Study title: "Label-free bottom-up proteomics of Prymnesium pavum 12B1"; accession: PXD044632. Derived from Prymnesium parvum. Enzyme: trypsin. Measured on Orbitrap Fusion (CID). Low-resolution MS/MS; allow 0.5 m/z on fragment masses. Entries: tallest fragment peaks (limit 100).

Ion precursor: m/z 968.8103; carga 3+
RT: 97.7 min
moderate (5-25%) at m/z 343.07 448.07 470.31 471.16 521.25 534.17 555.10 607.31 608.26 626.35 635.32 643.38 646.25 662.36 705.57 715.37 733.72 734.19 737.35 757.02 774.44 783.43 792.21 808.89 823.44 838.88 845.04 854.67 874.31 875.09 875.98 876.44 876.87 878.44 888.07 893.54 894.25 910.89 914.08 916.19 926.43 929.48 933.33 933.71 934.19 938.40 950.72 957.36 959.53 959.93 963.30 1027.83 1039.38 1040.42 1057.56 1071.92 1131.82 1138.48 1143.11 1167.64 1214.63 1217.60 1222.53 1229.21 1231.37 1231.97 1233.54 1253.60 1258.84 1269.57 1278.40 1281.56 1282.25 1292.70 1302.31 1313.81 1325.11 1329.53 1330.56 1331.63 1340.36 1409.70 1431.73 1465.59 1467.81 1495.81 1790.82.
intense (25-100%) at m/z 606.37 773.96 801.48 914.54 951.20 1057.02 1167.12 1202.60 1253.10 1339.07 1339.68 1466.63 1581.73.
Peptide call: VQDGTAGYTC(cam)TGFHPDGLILGTGAAAVVR
Match confidence: confident, 99%
Monoisotopic mass: 2903.4236 Da; Precursor mass error: -5.0 ppm; Backbone bonds with an ion: 15 of 28; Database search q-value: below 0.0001; Protein match: Pre-mRNA-processing factor 19 (AB1Y20_015651, A0AB34K155); Location: 328-356; Precursor neutral mass: 2903.409 Da; Order not shown by the fragments: V1-Q2, T9-C10, G12-F13, P15-I19, G21-T22, G23-A25, A26-R29
Peak assignments:
- 643.38: y7
- 801.48: y9
- 914.54: y10
- 1409.70: y15
- 705.57: y15(2+)
- 773.96: y16(2+)
- 875.98: y18(2+)
- 926.43: y19(2+)
- 1057.02: y21(2+)
- 1138.48: y22(2+)
- 1167.12: y23(2+)
- 1202.60: y24(2+)
- 1253.10: y25(2+)
- 1281.56: y26(2+)
- 1339.07: y27(2+)
- 343.07: b3
- 792.21: b8
- 1495.81: b14
- 1131.82: b22(2+)
- 1231.37: b25(2+)
- 626.35: y7-NH3
- 783.43: y9-H2O